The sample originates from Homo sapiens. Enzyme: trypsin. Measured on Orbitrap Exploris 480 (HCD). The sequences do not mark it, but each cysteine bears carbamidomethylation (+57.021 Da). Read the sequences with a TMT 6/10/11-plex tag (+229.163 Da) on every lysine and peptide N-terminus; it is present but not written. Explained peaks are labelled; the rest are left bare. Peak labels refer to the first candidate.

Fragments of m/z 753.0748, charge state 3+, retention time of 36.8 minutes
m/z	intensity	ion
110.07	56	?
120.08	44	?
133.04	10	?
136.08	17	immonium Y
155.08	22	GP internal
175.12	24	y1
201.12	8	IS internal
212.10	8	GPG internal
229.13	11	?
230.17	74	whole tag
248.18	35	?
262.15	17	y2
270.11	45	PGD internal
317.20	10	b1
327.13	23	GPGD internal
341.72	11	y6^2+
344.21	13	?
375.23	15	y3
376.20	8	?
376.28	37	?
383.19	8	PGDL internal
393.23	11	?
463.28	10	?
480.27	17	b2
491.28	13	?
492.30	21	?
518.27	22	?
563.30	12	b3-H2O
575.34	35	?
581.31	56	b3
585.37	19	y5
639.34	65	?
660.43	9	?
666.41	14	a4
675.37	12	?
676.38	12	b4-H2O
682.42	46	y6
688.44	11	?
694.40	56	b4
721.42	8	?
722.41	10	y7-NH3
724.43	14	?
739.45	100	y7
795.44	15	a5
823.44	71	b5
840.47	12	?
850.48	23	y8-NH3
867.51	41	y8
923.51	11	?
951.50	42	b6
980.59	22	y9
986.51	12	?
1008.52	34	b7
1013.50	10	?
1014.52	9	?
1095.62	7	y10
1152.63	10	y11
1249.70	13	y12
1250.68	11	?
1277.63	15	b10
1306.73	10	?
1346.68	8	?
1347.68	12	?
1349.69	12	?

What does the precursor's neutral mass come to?
2256.203 Da, where the mass equals 3 times (m/z − 1.00728).

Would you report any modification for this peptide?
No modification to report.

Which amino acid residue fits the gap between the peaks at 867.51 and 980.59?
Peak-to-peak difference 113.08; matches leucine or isoleucine (L/I), residue mass 113.08.

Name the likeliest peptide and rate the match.
SYTLEQGPGDLQGPPIISR
Reliability: 0.99
Competing matches: none in contention

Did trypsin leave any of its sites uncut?
The peptide contains none.

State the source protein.
Disintegrin and metalloproteinase domain-containing protein 15 (ADAM15, Q13444), residues 150 to 168.

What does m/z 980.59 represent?
Assignment for m/z 980.59: y9, i.e. the last 9 residues (LQGPPIISR), charge 1+.